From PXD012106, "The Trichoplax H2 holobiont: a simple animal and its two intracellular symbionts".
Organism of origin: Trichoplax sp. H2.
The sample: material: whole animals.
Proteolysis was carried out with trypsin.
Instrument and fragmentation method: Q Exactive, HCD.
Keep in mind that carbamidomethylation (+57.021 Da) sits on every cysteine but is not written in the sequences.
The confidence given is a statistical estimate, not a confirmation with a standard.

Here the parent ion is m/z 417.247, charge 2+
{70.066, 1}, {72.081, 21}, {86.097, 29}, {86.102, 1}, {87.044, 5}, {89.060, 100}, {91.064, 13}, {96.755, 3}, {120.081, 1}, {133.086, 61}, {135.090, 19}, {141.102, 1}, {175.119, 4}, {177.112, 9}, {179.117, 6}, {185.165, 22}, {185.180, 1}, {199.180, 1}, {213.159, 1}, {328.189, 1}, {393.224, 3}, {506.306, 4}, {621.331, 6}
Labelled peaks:
175.119  y1
393.224  y3
506.306  y4
621.331  y5
213.159  b2
328.189  b3
185.165  a2
72.081  immonium V
86.097  immonium L/I
120.081  immonium F
Putative peptide: VIDIFAR, 0.99
Modifications: none; Chemical formula: C39H64N10O10; Calculated monoisotopic mass: 832.4807 Da; Share of listed intensity explained: 30%; Bond coverage: 4 of 6; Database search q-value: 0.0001; Measured neutral mass: 832.479 Da